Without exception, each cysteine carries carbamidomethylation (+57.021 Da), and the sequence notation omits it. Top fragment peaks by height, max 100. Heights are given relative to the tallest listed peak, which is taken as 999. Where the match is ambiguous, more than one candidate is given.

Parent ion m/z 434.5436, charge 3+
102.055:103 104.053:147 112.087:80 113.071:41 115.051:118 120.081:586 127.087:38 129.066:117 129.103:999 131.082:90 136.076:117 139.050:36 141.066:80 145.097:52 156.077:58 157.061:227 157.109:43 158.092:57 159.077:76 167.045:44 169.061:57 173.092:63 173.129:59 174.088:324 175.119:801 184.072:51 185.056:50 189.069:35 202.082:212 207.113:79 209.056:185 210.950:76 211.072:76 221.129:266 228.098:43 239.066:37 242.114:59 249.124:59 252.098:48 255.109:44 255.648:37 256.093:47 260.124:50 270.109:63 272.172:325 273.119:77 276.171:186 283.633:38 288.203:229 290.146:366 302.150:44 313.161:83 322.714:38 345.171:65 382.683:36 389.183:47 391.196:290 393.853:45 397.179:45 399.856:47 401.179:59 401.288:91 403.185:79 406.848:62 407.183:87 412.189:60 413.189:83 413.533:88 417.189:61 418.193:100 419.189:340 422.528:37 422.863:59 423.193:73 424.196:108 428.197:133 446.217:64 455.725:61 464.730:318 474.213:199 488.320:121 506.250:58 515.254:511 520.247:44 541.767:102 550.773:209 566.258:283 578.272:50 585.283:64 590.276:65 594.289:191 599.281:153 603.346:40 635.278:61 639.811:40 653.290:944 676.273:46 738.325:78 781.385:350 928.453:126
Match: NSATFKSFEDR [99%]
Modified residues: none; Molecular formula: C56H84N16O20; Explained intensity: 58%; Source protein: Tumor protein D54 (TPD52L2, O43399); Protein positions: 160-170
Assignments: y5 653.290; y1 175.119; F immonium 120.081; y8++ 515.254; y2 290.146; y6 781.385; y3 419.189; a2 174.088; y7++ 464.730; y6++ 391.196; y4 566.258; int. TF-CO 221.129; b2 202.082; y9++ 550.773; y10++ 594.289; int. FK 276.171; y7 928.453; E immonium 102.055; y9-H2O++ 541.767; int. SA-CO 131.082; int. SA-H2O 141.066; R-NH3 immonium 112.087; b3 273.119; int. SA 159.077; y10-H2O++ 585.283; int. AT 173.092; y7-H2O++ 455.725; y5-H2O 635.278; y3-H2O 401.179; int. TF 249.124; int. SAT-H2O 242.114; y8-H2O++ 506.250; y1-NH3 158.092; int. AT-CO 145.097; b2-H2O 184.072; int. SAT 260.124; b2-NH3 185.056; b3-NH3 256.093; b3-H2O 255.109; y1-H2O 157.109; y4++ 283.633; y6-NH3++ 382.683

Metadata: The analysed material came from Homo sapiens. The sample: strain: K562; material: cytoplasmic fraction; extract: total protein; method: nanoLC-MS/MS Q Exactive Plus, data-dependent. Proteolytic enzyme: trypsin. Fragmentation was carried out by HCD.